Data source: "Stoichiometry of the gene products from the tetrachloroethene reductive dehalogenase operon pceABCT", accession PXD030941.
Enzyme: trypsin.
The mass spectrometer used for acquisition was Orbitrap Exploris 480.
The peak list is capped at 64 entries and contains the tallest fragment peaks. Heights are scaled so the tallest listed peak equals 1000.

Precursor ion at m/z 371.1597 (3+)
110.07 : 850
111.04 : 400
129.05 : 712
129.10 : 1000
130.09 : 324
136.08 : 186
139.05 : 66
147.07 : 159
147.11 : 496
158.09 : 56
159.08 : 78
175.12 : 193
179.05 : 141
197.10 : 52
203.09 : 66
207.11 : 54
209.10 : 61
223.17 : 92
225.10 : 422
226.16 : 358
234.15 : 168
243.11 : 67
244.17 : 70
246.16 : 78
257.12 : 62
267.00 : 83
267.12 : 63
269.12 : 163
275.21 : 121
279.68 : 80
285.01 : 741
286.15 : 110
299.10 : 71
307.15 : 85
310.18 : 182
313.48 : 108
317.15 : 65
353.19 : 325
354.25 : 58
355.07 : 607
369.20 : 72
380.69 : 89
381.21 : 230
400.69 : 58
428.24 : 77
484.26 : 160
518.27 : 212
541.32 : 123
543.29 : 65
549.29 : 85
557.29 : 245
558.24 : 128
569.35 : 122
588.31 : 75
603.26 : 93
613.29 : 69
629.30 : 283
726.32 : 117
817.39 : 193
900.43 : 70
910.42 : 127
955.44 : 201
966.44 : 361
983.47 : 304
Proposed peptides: {"M(ox)M(ox)GNQHAYK": "99%"}
Bonds covered: 6 of 8
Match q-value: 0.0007
Order not fixed by the main ion series: N4-Q5
Assignments: 110.07 is immonium H, 129.10 is y1-H2O, 130.09 is y1-NH3, 136.08 is immonium Y, 147.11 is y1, 310.18 is y2, 380.69 is y6++, 381.21 is y3, 400.69 is y7-NH3++, 518.27 is y4, 629.30 is y5-NH3, 817.39 is y7, 900.43 is y8-CH4SO